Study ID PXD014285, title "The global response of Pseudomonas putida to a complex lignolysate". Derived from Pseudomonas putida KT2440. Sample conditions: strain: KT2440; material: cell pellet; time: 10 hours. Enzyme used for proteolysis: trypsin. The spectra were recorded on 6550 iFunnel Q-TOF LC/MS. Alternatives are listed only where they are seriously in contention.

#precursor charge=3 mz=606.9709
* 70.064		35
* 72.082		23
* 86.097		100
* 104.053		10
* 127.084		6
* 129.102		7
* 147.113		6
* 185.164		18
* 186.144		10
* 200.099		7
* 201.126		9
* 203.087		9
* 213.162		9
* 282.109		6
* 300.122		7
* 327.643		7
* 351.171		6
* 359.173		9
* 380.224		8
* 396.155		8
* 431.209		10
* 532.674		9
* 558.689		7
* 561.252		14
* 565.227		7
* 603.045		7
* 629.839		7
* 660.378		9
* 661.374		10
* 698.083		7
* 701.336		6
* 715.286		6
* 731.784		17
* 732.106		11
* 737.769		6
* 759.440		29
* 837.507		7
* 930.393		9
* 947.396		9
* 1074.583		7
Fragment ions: y1 +K = 147.113; y5 = 660.378; y6 +V = 759.440; y6(2+) = 380.224; y9 +DSI = 1074.583; y11(2+) +PS = 629.839; b2 +MA = 203.087; b5 +MLN = 561.252; b9 = 947.396; y1-H2O = 129.102; int IV-CO = 185.164; int SI = 201.126; int IV = 213.162; int PSD-H2O = 282.109; int PSD = 300.122; int MLN = 359.173; immonium P = 70.064; immonium V = 72.082; immonium L/I = 86.097; immonium M = 104.053
Candidate: MAMLNPSDSIVDWVLK (fairly high, 90%)
Molecular formula: C81H131N19O24S2
Calculated monoisotopic mass: 1817.9056 Da
Explained intensity: 67%
Bonds covered: 7 of 15
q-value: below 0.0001
Protein: Fumarate hydratase class I (PP_0897, Q88PF3)
Protein positions: 160-175
Taxon: Pseudomonas putida
Measured neutral mass: 1817.891 Da
Stretches of unproven order: M1-A2, M3-N5, P6-S7, D8-S9, D12-L15